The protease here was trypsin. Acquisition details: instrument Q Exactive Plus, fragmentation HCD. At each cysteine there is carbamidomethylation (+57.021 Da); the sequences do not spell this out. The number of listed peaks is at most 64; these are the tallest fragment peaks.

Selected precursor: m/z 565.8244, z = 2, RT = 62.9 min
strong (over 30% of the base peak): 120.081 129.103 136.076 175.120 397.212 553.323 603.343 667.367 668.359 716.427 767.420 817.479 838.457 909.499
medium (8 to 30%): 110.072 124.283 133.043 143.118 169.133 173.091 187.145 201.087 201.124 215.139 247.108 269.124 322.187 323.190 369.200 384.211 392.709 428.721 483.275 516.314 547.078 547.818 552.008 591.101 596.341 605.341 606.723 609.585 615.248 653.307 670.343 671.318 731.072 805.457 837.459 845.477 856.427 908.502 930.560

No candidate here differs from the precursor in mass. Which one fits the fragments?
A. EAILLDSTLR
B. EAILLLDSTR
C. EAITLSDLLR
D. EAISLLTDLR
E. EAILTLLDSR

Option: C; peptide: EAITLSDLLR. Counting the matched b and y ions gives 4 for A, 4 for B, 7 for C, 4 for D and 5 for E.

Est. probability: 0.99
Interpreted peaks:
173.09 → a2
175.12 → y1
201.09 → b2
397.21 → b4-H2O
516.31 → y4
603.34 → y5
716.43 → y6
817.48 → y7
930.56 → y8